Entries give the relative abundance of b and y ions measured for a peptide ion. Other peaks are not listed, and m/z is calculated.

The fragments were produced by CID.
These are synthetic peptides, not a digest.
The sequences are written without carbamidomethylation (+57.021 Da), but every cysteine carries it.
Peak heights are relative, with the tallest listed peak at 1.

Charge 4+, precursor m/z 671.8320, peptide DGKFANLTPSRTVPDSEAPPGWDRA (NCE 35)
<mz>246.156</mz><i>0.01</i> "y2"
<mz>260.132</mz><i>0.01</i> "b5^2"
<mz>274.135</mz><i>0.01</i> "y4^2"
<mz>301.151</mz><i>0.01</i> "b3"
<mz>317.153</mz><i>0.01</i> "b6^2"
<mz>351.172</mz><i>0.04</i> "y6^2"
<mz>361.183</mz><i>0.01</i> "y3"
<mz>396.544</mz><i>0.01</i> "b11^3"
<mz>399.698</mz><i>0.57</i> "y7^2"
<mz>424.219</mz><i>0.05</i> "b8^2"
<mz>430.226</mz><i>0.01</i> "b12^3"
<mz>435.217</mz><i>0.04</i> "y8^2"
<mz>448.219</mz><i>0.01</i> "b4"
<mz>463.249</mz><i>0.01</i> "b13^3"
<mz>495.600</mz><i>0.01</i> "b14^3"
<mz>516.261</mz><i>0.01</i> "b10^2"
<mz>519.256</mz><i>0.01</i> "b5"
<mz>533.942</mz><i>0.01</i> "b15^3"
<mz>543.254</mz><i>0.03</i> "y10^2"
<mz>547.262</mz><i>0.02</i> "y4"
<mz>562.953</mz><i>0.02</i> "b16^3"
<mz>604.284</mz><i>0.07</i> "y5"
<mz>605.967</mz><i>0.07</i> "b17^3"
<mz>613.299</mz><i>0.06</i> "y17^3"
<mz>633.299</mz><i>0.06</i> "b6"
<mz>646.982</mz><i>0.03</i> "y18^3"
<mz>649.294</mz><i>0.04</i> "y12^2"
<mz>684.676</mz><i>0.02</i> "y19^3"
<mz>694.348</mz><i>0.13</i> "b20^3"
<mz>694.370</mz><i>0.13</i> "b13^2"
<mz>701.337</mz><i>0.14</i> "y6"
<mz>713.355</mz><i>0.02</i> "b21^3"
<mz>742.896</mz><i>0.01</i> "b14^2"
<mz>746.370</mz><i>0.02</i> "y21^3"
<mz>746.383</mz><i>0.02</i> "b7"
<mz>749.352</mz><i>0.01</i> "y14^2"
<mz>775.382</mz><i>0.04</i> "b22^3"
<mz>795.393</mz><i>0.01</i> "y22^3"
<mz>798.389</mz><i>0.25</i> "y7"
<mz>800.410</mz><i>0.06</i> "b15^2"
<mz>827.403</mz><i>0.02</i> "y15^2"
<mz>843.926</mz><i>0.02</i> "b16^2"
<mz>847.431</mz><i>0.02</i> "b8"
<mz>865.758</mz><i>0.03</i> "b24^3"
<mz>869.426</mz><i>0.04</i> "y8"
<mz>870.919</mz><i>0.04</i> "y16^2"
<mz>908.447</mz><i>0.23</i> "b17^2"
<mz>919.445</mz><i>0.06</i> "y17^2"
<mz>943.966</mz><i>1.00</i> "b18^2"
<mz>944.484</mz><i>1.00</i> "b9"
<mz>992.492</mz><i>0.01</i> "b19^2"
<mz>998.469</mz><i>0.01</i> "y9"
<mz>1026.511</mz><i>0.01</i> "y19^2"
<mz>1031.516</mz><i>0.01</i> "b10"
<mz>1069.529</mz><i>0.01</i> "b21^2"
<mz>1083.532</mz><i>0.01</i> "y20^2"
<mz>1085.501</mz><i>0.01</i> "y10"
<mz>1162.569</mz><i>0.01</i> "b22^2"
<mz>1187.617</mz><i>0.01</i> "b11"
<mz>1192.585</mz><i>0.01</i> "y22^2"
<mz>1256.633</mz><i>0.01</i> "y23^2"
<mz>1387.733</mz><i>0.01</i> "b13"
<mz>1740.830</mz><i>0.01</i> "y16"

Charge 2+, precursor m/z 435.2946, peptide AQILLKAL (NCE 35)
<mz>132.102</mz><i>0.05</i> "y1"
<mz>200.103</mz><i>0.62</i> "b2"
<mz>203.139</mz><i>0.16</i> "y2"
<mz>222.663</mz><i>0.01</i> "y4^2"
<mz>279.205</mz><i>0.01</i> "y5^2"
<mz>313.187</mz><i>0.36</i> "b3"
<mz>331.234</mz><i>0.17</i> "y3"
<mz>334.229</mz><i>0.02</i> "b6^2"
<mz>335.747</mz><i>0.02</i> "y6^2"
<mz>369.747</mz><i>0.09</i> "b7^2"
<mz>399.776</mz><i>0.04</i> "y7^2"
<mz>426.271</mz><i>0.19</i> "b4"
<mz>444.318</mz><i>0.19</i> "y4"
<mz>539.355</mz><i>0.24</i> "b5"
<mz>557.402</mz><i>0.64</i> "y5"
<mz>667.450</mz><i>0.16</i> "b6"
<mz>670.486</mz><i>1.00</i> "y6"
<mz>738.487</mz><i>0.26</i> "b7"
<mz>798.545</mz><i>0.01</i> "y7"

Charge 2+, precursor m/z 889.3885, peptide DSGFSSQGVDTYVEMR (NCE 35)
<mz>260.088</mz><i>0.01</i> "b3"
<mz>306.159</mz><i>0.10</i> "y2"
<mz>407.156</mz><i>0.06</i> "b4"
<mz>435.202</mz><i>0.14</i> "y3"
<mz>494.188</mz><i>0.08</i> "b5"
<mz>534.270</mz><i>0.17</i> "y4"
<mz>535.253</mz><i>0.06</i> "y9^2"
<mz>581.220</mz><i>0.03</i> "b6"
<mz>599.282</mz><i>0.07</i> "y10^2"
<mz>686.314</mz><i>0.22</i> "y12^2"
<mz>697.334</mz><i>0.17</i> "y5"
<mz>709.279</mz><i>0.22</i> "b7"
<mz>759.848</mz><i>0.25</i> "y13^2"
<mz>766.300</mz><i>0.11</i> "b8"
<mz>788.359</mz><i>0.32</i> "y14^2"
<mz>798.381</mz><i>0.18</i> "y6"
<mz>831.875</mz><i>0.44</i> "y15^2"
<mz>865.369</mz><i>0.27</i> "b9"
<mz>913.408</mz><i>0.25</i> "y7"
<mz>980.396</mz><i>0.04</i> "b10"
<mz>1012.477</mz><i>0.06</i> "y8"
<mz>1069.498</mz><i>1.00</i> "y9"
<mz>1081.443</mz><i>0.08</i> "b11"
<mz>1197.557</mz><i>0.30</i> "y10"
<mz>1244.507</mz><i>0.07</i> "b12"
<mz>1284.589</mz><i>0.12</i> "y11"
<mz>1343.575</mz><i>0.13</i> "b13"
<mz>1371.621</mz><i>0.09</i> "y12"
<mz>1472.618</mz><i>0.06</i> "b14"
<mz>1518.689</mz><i>0.05</i> "y13"
<mz>1575.711</mz><i>0.04</i> "y14"
<mz>1603.658</mz><i>0.22</i> "b15"

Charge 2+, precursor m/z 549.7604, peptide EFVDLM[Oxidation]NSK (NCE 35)
<mz>234.145</mz><i>0.04</i> "y2"
<mz>248.115</mz><i>0.01</i> "y4^2"
<mz>277.118</mz><i>0.10</i> "b2"
<mz>304.657</mz><i>0.01</i> "y5^2"
<mz>348.188</mz><i>0.24</i> "y3"
<mz>362.171</mz><i>0.05</i> "y6^2"
<mz>376.187</mz><i>0.06</i> "b3"
<mz>411.705</mz><i>0.39</i> "y7^2"
<mz>485.239</mz><i>0.08</i> "y8^2"
<mz>491.214</mz><i>0.05</i> "b4"
<mz>495.223</mz><i>0.63</i> "y4"
<mz>604.298</mz><i>0.02</i> "b5"
<mz>608.307</mz><i>0.32</i> "y5"
<mz>723.334</mz><i>1.00</i> "y6"
<mz>751.333</mz><i>0.02</i> "b6"
<mz>822.403</mz><i>0.25</i> "y7"
<mz>865.376</mz><i>0.01</i> "b7"
<mz>952.408</mz><i>0.02</i> "b8"
<mz>969.471</mz><i>0.01</i> "y8"

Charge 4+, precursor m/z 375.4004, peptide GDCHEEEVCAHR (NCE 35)
<mz>128.410</mz><i>0.01</i> "y3^3"
<mz>156.593</mz><i>0.01</i> "y2^2"
<mz>173.056</mz><i>0.09</i> "b2"
<mz>175.119</mz><i>0.01</i> "y1"
<mz>192.111</mz><i>0.01</i> "y3^2"
<mz>214.776</mz><i>0.01</i> "y5^3"
<mz>235.576</mz><i>0.01</i> "b4^2"
<mz>272.126</mz><i>0.04</i> "y4^2"
<mz>300.098</mz><i>0.01</i> "b5^2"
<mz>312.178</mz><i>0.03</i> "y2"
<mz>321.661</mz><i>0.07</i> "y5^2"
<mz>333.086</mz><i>0.01</i> "b3"
<mz>343.819</mz><i>0.01</i> "y8^3"
<mz>364.619</mz><i>0.01</i> "b6^2"
<mz>383.215</mz><i>0.05</i> "y3"
<mz>386.182</mz><i>0.04</i> "y6^2"
<mz>389.505</mz><i>0.06</i> "y9^3"
<mz>429.140</mz><i>0.02</i> "b7^2"
<mz>442.161</mz><i>0.03</i> "b11^3"
<mz>442.849</mz><i>1.00</i> "y10^3"
<mz>450.703</mz><i>0.01</i> "y7^2"
<mz>470.145</mz><i>0.02</i> "b4"
<mz>478.674</mz><i>0.01</i> "b8^2"
<mz>543.246</mz><i>0.05</i> "y4"
<mz>558.690</mz><i>0.01</i> "b9^2"
<mz>583.754</mz><i>0.01</i> "y9^2"
<mz>594.208</mz><i>0.01</i> "b10^2"
<mz>599.188</mz><i>0.01</i> "b5"
<mz>642.314</mz><i>0.01</i> "y5"
<mz>663.769</mz><i>0.01</i> "y10^2"
<mz>728.230</mz><i>0.01</i> "b6"
<mz>771.357</mz><i>0.01</i> "y6"
<mz>857.273</mz><i>0.01</i> "b7"
<mz>900.399</mz><i>0.01</i> "y7"
<mz>956.341</mz><i>0.01</i> "b8"

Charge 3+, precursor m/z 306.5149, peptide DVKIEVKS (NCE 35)
<mz>106.050</mz><i>0.01</i> "y1"
<mz>167.110</mz><i>0.01</i> "y3^2"
<mz>172.102</mz><i>0.01</i> "b3^2"
<mz>215.103</mz><i>0.14</i> "b2"
<mz>228.644</mz><i>0.03</i> "b4^2"
<mz>231.632</mz><i>0.01</i> "y4^2"
<mz>234.145</mz><i>0.03</i> "y2"
<mz>288.174</mz><i>0.10</i> "y5^2"
<mz>293.166</mz><i>0.03</i> "b5^2"
<mz>333.213</mz><i>0.09</i> "y3"
<mz>343.198</mz><i>0.09</i> "b3"
<mz>352.221</mz><i>1.00</i> "y6^2"
<mz>401.755</mz><i>0.10</i> "y7^2"
<mz>406.747</mz><i>0.01</i> "b7^2"
<mz>456.282</mz><i>0.01</i> "b4"
<mz>462.256</mz><i>0.02</i> "y4"
<mz>575.340</mz><i>0.01</i> "y5"
<mz>585.324</mz><i>0.01</i> "b5"

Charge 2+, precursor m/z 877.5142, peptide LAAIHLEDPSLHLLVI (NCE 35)
<mz>256.166</mz><i>0.01</i> "b3"
<mz>344.254</mz><i>0.01</i> "y3"
<mz>369.250</mz><i>0.01</i> "b4"
<mz>432.235</mz><i>0.01</i> "b8^2"
<mz>446.287</mz><i>0.01</i> "y8^2"
<mz>457.338</mz><i>0.01</i> "y4"
<mz>506.309</mz><i>0.04</i> "b5"
<mz>524.277</mz><i>0.01</i> "b10^2"
<mz>568.322</mz><i>0.01</i> "y10^2"
<mz>580.819</mz><i>0.01</i> "b11^2"
<mz>594.397</mz><i>0.03</i> "y5"
<mz>619.393</mz><i>0.05</i> "b6"
<mz>624.864</mz><i>0.01</i> "y11^2"
<mz>649.349</mz><i>0.10</i> "b12^2"
<mz>693.393</mz><i>0.05</i> "y12^2"
<mz>705.891</mz><i>0.31</i> "b13^2"
<mz>707.481</mz><i>0.03</i> "y6"
<mz>748.435</mz><i>0.09</i> "b7"
<mz>762.433</mz><i>0.67</i> "b14^2"
<mz>785.454</mz><i>0.07</i> "y14^2"
<mz>794.513</mz><i>0.05</i> "y7"
<mz>811.967</mz><i>1.00</i> "b15^2"
<mz>863.462</mz><i>0.26</i> "b8"
<mz>891.566</mz><i>0.10</i> "y8"
<mz>960.515</mz><i>0.01</i> "b9"
<mz>1006.593</mz><i>0.02</i> "y9"
<mz>1047.547</mz><i>0.01</i> "b10"
<mz>1135.636</mz><i>0.05</i> "y10"
<mz>1160.631</mz><i>0.06</i> "b11"
<mz>1248.720</mz><i>0.04</i> "y11"
<mz>1297.690</mz><i>0.03</i> "b12"
<mz>1385.779</mz><i>0.04</i> "y12"
<mz>1410.774</mz><i>0.01</i> "b13"
<mz>1498.863</mz><i>0.01</i> "y13"
<mz>1523.858</mz><i>0.01</i> "b14"
<mz>1569.900</mz><i>0.01</i> "y14"
<mz>1622.927</mz><i>0.01</i> "b15"

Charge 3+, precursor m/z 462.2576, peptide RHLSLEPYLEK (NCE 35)
<mz>138.581</mz><i>0.01</i> "y2^2"
<mz>147.113</mz><i>0.02</i> "y1"
<mz>147.587</mz><i>0.02</i> "b2^2"
<mz>195.123</mz><i>0.01</i> "y3^2"
<mz>204.129</mz><i>0.02</i> "b3^2"
<mz>247.645</mz><i>0.15</i> "b4^2"
<mz>276.155</mz><i>0.03</i> "y2"
<mz>276.655</mz><i>0.03</i> "y4^2"
<mz>294.167</mz><i>0.11</i> "b2"
<mz>304.187</mz><i>0.10</i> "b5^2"
<mz>325.181</mz><i>0.54</i> "y5^2"
<mz>368.709</mz><i>1.00</i> "b6^2"
<mz>389.239</mz><i>0.05</i> "y3"
<mz>389.703</mz><i>0.05</i> "y6^2"
<mz>407.251</mz><i>0.11</i> "b3"
<mz>417.235</mz><i>0.04</i> "b7^2"
<mz>446.245</mz><i>0.04</i> "y7^2"
<mz>489.761</mz><i>0.02</i> "y8^2"
<mz>494.283</mz><i>0.18</i> "b4"
<mz>498.767</mz><i>0.02</i> "b8^2"
<mz>546.303</mz><i>0.03</i> "y9^2"
<mz>552.303</mz><i>0.05</i> "y4"
<mz>555.309</mz><i>0.03</i> "b9^2"
<mz>607.367</mz><i>0.17</i> "b5"
<mz>619.830</mz><i>0.03</i> "b10^2"
<mz>649.356</mz><i>0.91</i> "y5"
<mz>736.410</mz><i>0.19</i> "b6"
<mz>778.398</mz><i>0.14</i> "y6"
<mz>833.463</mz><i>0.01</i> "b7"
<mz>891.482</mz><i>0.08</i> "y7"
<mz>978.514</mz><i>0.03</i> "y8"
<mz>996.526</mz><i>0.01</i> "b8"
<mz>1091.598</mz><i>0.01</i> "y9"
<mz>1109.610</mz><i>0.01</i> "b9"

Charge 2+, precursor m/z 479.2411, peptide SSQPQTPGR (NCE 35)
<mz>175.071</mz><i>0.04</i> "b2"
<mz>175.119</mz><i>0.04</i> "y1"
<mz>232.140</mz><i>0.01</i> "y2"
<mz>303.130</mz><i>0.09</i> "b3"
<mz>328.180</mz><i>0.08</i> "y6^2"
<mz>329.193</mz><i>0.25</i> "y3"
<mz>392.209</mz><i>0.26</i> "y7^2"
<mz>400.183</mz><i>0.07</i> "b4"
<mz>430.241</mz><i>0.22</i> "y4"
<mz>435.725</mz><i>0.16</i> "y8^2"
<mz>528.241</mz><i>0.08</i> "b5"
<mz>558.299</mz><i>0.13</i> "y5"
<mz>629.289</mz><i>0.14</i> "b6"
<mz>655.352</mz><i>1.00</i> "y6"
<mz>726.342</mz><i>0.01</i> "b7"
<mz>783.363</mz><i>0.04</i> "b8"
<mz>783.411</mz><i>0.04</i> "y7"
<mz>870.443</mz><i>0.01</i> "y8"

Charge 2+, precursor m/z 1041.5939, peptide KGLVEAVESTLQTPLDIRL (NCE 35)
<mz>288.203</mz><i>0.01</i> "y2"
<mz>299.208</mz><i>0.01</i> "b3"
<mz>398.276</mz><i>0.09</i> "b4"
<mz>401.287</mz><i>0.91</i> "y3"
<mz>457.253</mz><i>0.01</i> "b9^2"
<mz>507.777</mz><i>0.01</i> "b10^2"
<mz>516.314</mz><i>0.08</i> "y4"
<mz>527.319</mz><i>0.11</i> "b5"
<mz>564.319</mz><i>0.01</i> "b11^2"
<mz>585.348</mz><i>0.01</i> "y10^2"
<mz>598.356</mz><i>0.12</i> "b6"
<mz>628.348</mz><i>0.01</i> "b12^2"
<mz>629.398</mz><i>0.03</i> "y5"
<mz>693.385</mz><i>0.01</i> "y12^2"
<mz>697.424</mz><i>0.31</i> "b7"
<mz>726.451</mz><i>1.00</i> "y6"
<mz>727.398</mz><i>0.40</i> "b14^2"
<mz>778.438</mz><i>0.01</i> "y14^2"
<mz>826.467</mz><i>0.31</i> "b8"
<mz>827.499</mz><i>0.92</i> "y7"
<mz>841.454</mz><i>0.01</i> "b16^2"
<mz>892.494</mz><i>0.03</i> "y16^2"
<mz>913.499</mz><i>0.16</i> "b9"
<mz>955.557</mz><i>0.38</i> "y8"
<mz>976.047</mz><i>0.42</i> "b18^2"
<mz>1014.547</mz><i>0.25</i> "b10"
<mz>1068.641</mz><i>0.33</i> "y9"
<mz>1127.631</mz><i>0.34</i> "b11"
<mz>1169.689</mz><i>0.31</i> "y10"
<mz>1255.689</mz><i>0.51</i> "b12"
<mz>1256.721</mz><i>0.89</i> "y11"
<mz>1356.737</mz><i>0.58</i> "b13"
<mz>1385.763</mz><i>0.62</i> "y12"
<mz>1453.790</mz><i>0.01</i> "b14"
<mz>1484.832</mz><i>0.27</i> "y13"
<mz>1555.869</mz><i>0.24</i> "y14"
<mz>1566.874</mz><i>0.07</i> "b15"
<mz>1681.901</mz><i>0.60</i> "b16"
<mz>1684.912</mz><i>0.19</i> "y15"
<mz>1783.980</mz><i>0.04</i> "y16"
<mz>1794.985</mz><i>0.08</i> "b17"
<mz>1897.064</mz><i>0.01</i> "y17"
<mz>1954.086</mz><i>0.02</i> "y18"

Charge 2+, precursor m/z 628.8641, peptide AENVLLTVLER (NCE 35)
<mz>175.119</mz><i>0.01</i> "y1"
<mz>201.087</mz><i>0.04</i> "b2"
<mz>304.162</mz><i>0.29</i> "y2"
<mz>309.184</mz><i>0.01</i> "y5^2"
<mz>315.130</mz><i>0.14</i> "b3"
<mz>414.198</mz><i>0.36</i> "b4"
<mz>417.246</mz><i>0.40</i> "y3"
<mz>422.269</mz><i>0.01</i> "y7^2"
<mz>516.314</mz><i>0.39</i> "y4"
<mz>527.282</mz><i>0.42</i> "b5"
<mz>528.824</mz><i>0.15</i> "y9^2"
<mz>593.346</mz><i>0.02</i> "y10^2"
<mz>617.362</mz><i>0.82</i> "y5"
<mz>640.366</mz><i>0.31</i> "b6"
<mz>730.446</mz><i>0.91</i> "y6"
<mz>741.414</mz><i>0.19</i> "b7"
<mz>840.483</mz><i>0.12</i> "b8"
<mz>843.530</mz><i>1.00</i> "y7"
<mz>942.598</mz><i>0.09</i> "y8"
<mz>953.567</mz><i>0.22</i> "b9"
<mz>1056.641</mz><i>0.16</i> "y9"
<mz>1082.609</mz><i>0.09</i> "b10"
<mz>1185.684</mz><i>0.01</i> "y10"

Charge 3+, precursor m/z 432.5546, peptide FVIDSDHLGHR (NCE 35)
<mz>175.119</mz><i>0.02</i> "y1"
<mz>185.103</mz><i>0.01</i> "y3^2"
<mz>241.645</mz><i>0.01</i> "y4^2"
<mz>247.144</mz><i>0.16</i> "b2"
<mz>310.175</mz><i>0.01</i> "y5^2"
<mz>312.178</mz><i>0.01</i> "y2"
<mz>360.228</mz><i>0.01</i> "b3"
<mz>367.688</mz><i>0.01</i> "y6^2"
<mz>369.199</mz><i>0.01</i> "y3"
<mz>407.690</mz><i>0.01</i> "b7^2"
<mz>411.204</mz><i>0.07</i> "y7^2"
<mz>464.232</mz><i>0.01</i> "b8^2"
<mz>468.718</mz><i>0.12</i> "y8^2"
<mz>475.255</mz><i>0.01</i> "b4"
<mz>482.283</mz><i>0.01</i> "y4"
<mz>492.743</mz><i>0.01</i> "b9^2"
<mz>525.260</mz><i>1.00</i> "y9^2"
<mz>561.272</mz><i>0.01</i> "b10^2"
<mz>562.287</mz><i>0.01</i> "b5"
<mz>574.794</mz><i>0.04</i> "y10^2"
<mz>619.342</mz><i>0.01</i> "y5"
<mz>677.314</mz><i>0.01</i> "b6"
<mz>734.369</mz><i>0.01</i> "y6"
<mz>814.373</mz><i>0.01</i> "b7"
<mz>821.401</mz><i>0.01</i> "y7"
<mz>936.428</mz><i>0.01</i> "y8"
<mz>984.479</mz><i>0.01</i> "b9"
<mz>1049.512</mz><i>0.01</i> "y9"